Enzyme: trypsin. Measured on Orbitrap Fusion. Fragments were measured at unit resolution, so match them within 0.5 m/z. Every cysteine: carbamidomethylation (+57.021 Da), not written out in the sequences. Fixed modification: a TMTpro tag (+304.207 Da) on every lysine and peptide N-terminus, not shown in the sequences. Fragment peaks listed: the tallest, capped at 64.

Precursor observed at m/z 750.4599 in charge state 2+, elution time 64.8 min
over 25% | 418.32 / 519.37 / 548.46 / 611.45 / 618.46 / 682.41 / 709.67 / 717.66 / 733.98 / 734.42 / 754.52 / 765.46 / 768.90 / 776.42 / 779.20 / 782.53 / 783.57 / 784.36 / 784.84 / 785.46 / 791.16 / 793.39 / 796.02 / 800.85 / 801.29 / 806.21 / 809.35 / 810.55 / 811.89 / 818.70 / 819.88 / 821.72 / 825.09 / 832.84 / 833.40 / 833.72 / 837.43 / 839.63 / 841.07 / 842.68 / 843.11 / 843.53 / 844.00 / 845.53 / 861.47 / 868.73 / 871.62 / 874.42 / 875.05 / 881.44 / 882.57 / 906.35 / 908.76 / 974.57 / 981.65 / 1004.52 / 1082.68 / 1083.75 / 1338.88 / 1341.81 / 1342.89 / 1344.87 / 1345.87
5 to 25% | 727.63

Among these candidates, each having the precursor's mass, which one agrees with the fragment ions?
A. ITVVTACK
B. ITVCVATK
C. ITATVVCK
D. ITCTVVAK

Candidate A: ITVVTACK.

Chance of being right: 0.99
Explained peaks: 418.32 = b1 | 519.37 = b2 | 611.45 = y2 | 618.46 = b3 | 682.41 = y3 | 783.57 = y4 | 871.62 = b6-H2O | 882.57 = y5 | 981.65 = y6 | 1082.68 = y7 | 1083.75 = y7 13C